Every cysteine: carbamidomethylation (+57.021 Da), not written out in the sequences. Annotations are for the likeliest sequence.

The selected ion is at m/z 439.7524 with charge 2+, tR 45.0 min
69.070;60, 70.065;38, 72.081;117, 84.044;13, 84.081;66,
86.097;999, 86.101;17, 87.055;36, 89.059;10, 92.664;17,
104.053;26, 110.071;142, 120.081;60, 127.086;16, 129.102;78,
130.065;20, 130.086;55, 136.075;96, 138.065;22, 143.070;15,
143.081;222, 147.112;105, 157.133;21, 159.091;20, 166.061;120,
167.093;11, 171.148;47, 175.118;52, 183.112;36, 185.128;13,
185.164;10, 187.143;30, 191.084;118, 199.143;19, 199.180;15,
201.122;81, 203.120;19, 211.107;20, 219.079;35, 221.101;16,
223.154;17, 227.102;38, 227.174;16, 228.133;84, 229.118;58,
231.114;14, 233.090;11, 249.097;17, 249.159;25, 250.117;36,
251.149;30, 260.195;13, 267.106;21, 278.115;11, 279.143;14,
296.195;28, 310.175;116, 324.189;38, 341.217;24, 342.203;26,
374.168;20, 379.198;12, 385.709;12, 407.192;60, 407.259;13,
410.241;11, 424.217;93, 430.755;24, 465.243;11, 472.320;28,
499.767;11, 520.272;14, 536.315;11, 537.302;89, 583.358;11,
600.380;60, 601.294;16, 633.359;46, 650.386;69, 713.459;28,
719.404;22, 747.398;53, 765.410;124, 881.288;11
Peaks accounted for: 84.08 K-NH3 immonium, 86.10 L/I immonium, 87.06 N immonium, 129.10 y1-H2O, 130.09 y1-NH3, 136.08 Y immonium, 147.11 y1, 199.18 int(IL-CO), 201.12 a2, 211.11 b2-H2O, 227.17 int(IL), 228.13 int(LN), 229.12 b2, 250.12 int(NY-CO), 278.12 int(NY), 310.18 y2, 324.19 b3-H2O, 341.22 int(ILN), 342.20 b3, 407.19 y3-NH3, 424.22 y3, 520.27 y4-NH3, 537.30 y4, 633.36 y5-NH3, 650.39 y5, 747.40 y6-H2O, 765.41 y6
Sequence: IS[Formyl]ILNYK [90%]
Calculated monoisotopic mass: 877.4909 Da
Mass error: -0.8 ppm
Intensity explained: 57%
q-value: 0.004
Source protein: Cystatin-D (CST5, P28325)
Location: 132-138
Precursor neutral mass: 877.490 Da
Stretches of unproven order: none

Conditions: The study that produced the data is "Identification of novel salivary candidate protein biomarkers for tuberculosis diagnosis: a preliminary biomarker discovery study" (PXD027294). Organism: Homo sapiens. Experimental condition: material: saliva. Protein digestion was performed with trypsin. Run on Q Exactive, fragmented with HCD.